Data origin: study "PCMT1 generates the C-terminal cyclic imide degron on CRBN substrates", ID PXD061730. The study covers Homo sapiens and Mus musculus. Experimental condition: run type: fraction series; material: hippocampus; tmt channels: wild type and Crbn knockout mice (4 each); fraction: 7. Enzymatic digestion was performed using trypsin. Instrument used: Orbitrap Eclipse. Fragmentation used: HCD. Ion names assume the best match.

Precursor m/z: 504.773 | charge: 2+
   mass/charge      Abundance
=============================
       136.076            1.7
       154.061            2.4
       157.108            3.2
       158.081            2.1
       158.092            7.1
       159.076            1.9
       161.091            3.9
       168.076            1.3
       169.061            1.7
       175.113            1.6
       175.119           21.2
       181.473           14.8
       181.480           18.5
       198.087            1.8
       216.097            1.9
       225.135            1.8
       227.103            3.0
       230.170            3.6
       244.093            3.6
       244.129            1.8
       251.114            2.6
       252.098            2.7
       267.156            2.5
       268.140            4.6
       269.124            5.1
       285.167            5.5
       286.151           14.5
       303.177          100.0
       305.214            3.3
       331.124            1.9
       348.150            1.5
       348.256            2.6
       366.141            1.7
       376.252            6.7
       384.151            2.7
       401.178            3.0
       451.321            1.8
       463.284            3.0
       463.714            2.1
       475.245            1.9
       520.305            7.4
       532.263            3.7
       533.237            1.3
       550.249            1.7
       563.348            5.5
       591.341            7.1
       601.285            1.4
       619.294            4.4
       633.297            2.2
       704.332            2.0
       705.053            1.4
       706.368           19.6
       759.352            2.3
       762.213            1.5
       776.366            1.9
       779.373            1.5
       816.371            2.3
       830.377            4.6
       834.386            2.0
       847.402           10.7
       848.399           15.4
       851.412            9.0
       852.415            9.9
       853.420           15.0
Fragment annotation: 303.177 y2 | 175.119 y1 | 706.368 b5 | 286.151 y2-NH3 | 520.305 b3 | 591.341 b4 | 158.092 y1-NH3 | 376.252 b1 | 285.167 y2-H2O | 563.348 a4 | 244.093 int. DQ | 305.214 intact tag | 157.108 y1-H2O | 401.178 y3-NH3 | 463.284 b2 | 348.256 a1 | 633.297 y6 | 216.097 int. SGA | 331.124 int. SGAD | 198.087 int. SGA-H2O
Peptide: [+304.2071]-ASGADQR, good
Modified residues: a TMTpro tag on the N-terminus | Theoretical neutral mass: 1007.5321 Da | Share of listed intensity explained: 55% | Backbone bonds with an ion: 6 of 6 | Neutral mass: 1007.531 Da | Residues the ladder does not order: none